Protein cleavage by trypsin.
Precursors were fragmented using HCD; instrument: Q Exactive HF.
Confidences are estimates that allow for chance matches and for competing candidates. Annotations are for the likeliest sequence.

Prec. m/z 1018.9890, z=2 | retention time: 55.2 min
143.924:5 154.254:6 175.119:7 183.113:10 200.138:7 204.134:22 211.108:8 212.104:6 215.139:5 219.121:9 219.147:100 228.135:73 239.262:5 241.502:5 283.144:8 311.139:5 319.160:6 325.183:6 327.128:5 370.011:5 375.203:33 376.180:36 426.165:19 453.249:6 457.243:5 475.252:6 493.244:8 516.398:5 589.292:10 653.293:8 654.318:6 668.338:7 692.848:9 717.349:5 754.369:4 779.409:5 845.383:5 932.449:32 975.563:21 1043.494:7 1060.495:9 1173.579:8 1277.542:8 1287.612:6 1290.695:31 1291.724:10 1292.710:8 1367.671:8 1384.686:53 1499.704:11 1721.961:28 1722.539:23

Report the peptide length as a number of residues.
Length: 18 residues.

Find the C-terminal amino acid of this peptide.
K, that is, lysine.

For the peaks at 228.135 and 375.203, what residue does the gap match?
Gap 147.068: phenylalanine (F), residue mass 147.068.

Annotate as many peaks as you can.
204.134 [y2 +GK], 319.160 [y3 +D], 376.180 [y4 +G], 475.252 [y5 +V], 589.292 [y6 +N], 717.349 [y7 +Q], 932.449 [y9 +SQ], 1060.495 [y10 +Q], 1173.579 [y11 +L], 1287.612 [y12 +N], 1384.686 [y13 +P], 692.848 [y13++], 1499.704 [y14 +D], 228.135 [b2 +LN], 375.203 [b3 +F], 653.293 [b5 +YD], 457.243 [y5-H2O], 1043.494 [y10-NH3], 1367.671 [y13-NH3], 211.108 [b2-NH3], 200.138 [a2], 212.104 [PN internal], 283.144 [FY-CO internal], 311.139 [FY internal], 327.128 [DPN internal], 426.165 [FYD internal], 453.249 [PNLQ internal], 668.338 [PNLQSQ internal]

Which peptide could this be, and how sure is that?
LNFYDPNLQSQQNVGDGK (high, 99%)

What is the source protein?
Signal recognition particle subunit SRP68 (Srp68, Q9VSS2), residues 373 to 390.

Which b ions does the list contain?
b2, b3 and b5.

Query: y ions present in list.
y2, y3, y4, y5, y6, y7, y9, y10, y11, y12, y13 and y14.